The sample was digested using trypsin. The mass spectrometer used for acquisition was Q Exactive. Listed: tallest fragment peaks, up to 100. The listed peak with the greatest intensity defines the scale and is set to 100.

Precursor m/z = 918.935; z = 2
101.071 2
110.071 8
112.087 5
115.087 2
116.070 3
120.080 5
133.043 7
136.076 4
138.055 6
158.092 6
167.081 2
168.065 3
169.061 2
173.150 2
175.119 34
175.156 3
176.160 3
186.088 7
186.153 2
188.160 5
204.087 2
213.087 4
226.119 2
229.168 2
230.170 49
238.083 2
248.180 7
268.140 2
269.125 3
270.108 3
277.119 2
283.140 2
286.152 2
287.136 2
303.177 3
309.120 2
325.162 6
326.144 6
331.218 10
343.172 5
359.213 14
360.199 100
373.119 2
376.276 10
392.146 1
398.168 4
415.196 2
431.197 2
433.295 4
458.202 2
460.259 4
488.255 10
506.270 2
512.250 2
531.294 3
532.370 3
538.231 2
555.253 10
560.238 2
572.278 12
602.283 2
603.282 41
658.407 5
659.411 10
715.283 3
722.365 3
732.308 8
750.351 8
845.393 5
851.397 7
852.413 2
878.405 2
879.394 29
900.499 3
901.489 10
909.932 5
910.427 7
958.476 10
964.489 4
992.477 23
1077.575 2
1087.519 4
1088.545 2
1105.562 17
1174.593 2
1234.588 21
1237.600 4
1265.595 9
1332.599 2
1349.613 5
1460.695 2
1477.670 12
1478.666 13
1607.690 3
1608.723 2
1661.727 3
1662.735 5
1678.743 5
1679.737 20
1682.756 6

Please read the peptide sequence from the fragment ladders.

The precursor is at m/z 918.935, its charge is 2+, and its neutral mass is 1835.855 Da.

y-ion series, C-terminus onward, starting at 19.018 (water plus a proton):
y1 175.119: +156.101 = R
y2 303.177: +128.058 = Q
y3 360.199: +57.022 = G
y5 572.278: +212.079 = a gap, perhaps D + P
y6 732.308: +160.030 = C(+57.02)
y7 845.393: +113.085 = L/I
y8 958.476: +113.083 = L/I
y9 1087.519: +129.043 = E
y10 1234.588: +147.069 = F
y11 1349.613: +115.025 = D
y12 1478.666: +129.053 = E
From: last y ion; to: whole peptide (MH+); difference: 358.20 = E with the terminal +229.16

b series, N-terminal residue first, counted from a proton (1.007):
b1 359.213: +358.206 = E with the terminal +229.16
b2 488.255: +129.042 = E
b3 603.282: +115.027 = D
b4 750.351: +147.069 = F
b5 879.394: +129.043 = E
b6 992.477: +113.083 = L/I
b7 1105.562: +113.085 = L/I
b8 1265.595: +160.033 = C(+57.02)
b10 1477.670: +212.075 = a gap, perhaps D + P
Interval from the last b ion to the full peptide (MH+ less H2O): 341.18 = residues not identified by this step

So far the sequence reads [TMT6plex]-EEDFELLC[Carbamidomethyl]<212.075>GQR, with masses in place of the unread parts. Each L may be isoleucine.

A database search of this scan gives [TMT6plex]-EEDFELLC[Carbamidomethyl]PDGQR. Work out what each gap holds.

212.075: PD, 212.080 by calculation
Total: 1835.856 Da calculated, 1835.855 Da from the precursor.

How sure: secure, 99%
Interpreted peaks: {"360.199": "y3", "230.170": "cleaved tag", "603.282": "b3", "175.119": "y1", "879.394": "b5", "992.477": "b6", "1234.588": "y10", "1105.562": "b7", "359.213": "b1", "1478.666": "y12", "1477.670": "b10", "572.278": "y5", "488.255": "b2", "555.253": "y5-NH3", "958.476": "y8", "331.218": "a1", "1265.595": "b8", "750.351": "b4", "732.308": "y6", "910.427": "precursor-NH3(2+)", "186.088": "internal-GQ", "851.397": "a5", "133.043": "immonium C(cam)", "158.092": "y1-NH3", "1349.613": "y11", "909.932": "precursor-H2O(2+)", "845.393": "y7", "343.172": "y3-NH3", "112.087": "immonium R-NH3", "120.080": "immonium F", "460.259": "a2", "964.489": "a6", "1087.519": "y9", "213.087": "internal-PD", "398.168": "internal-PDGQ", "1237.600": "a8", "715.283": "y6-NH3", "270.108": "internal-PDG", "303.177": "y2", "458.202": "y4-NH3", "373.119": "internal-C[Carbamidomethyl]PD", "286.152": "y2-NH3", "101.071": "immonium Q", "1332.599": "y11-NH3", "277.119": "internal-FE", "392.146": "internal-EDF"}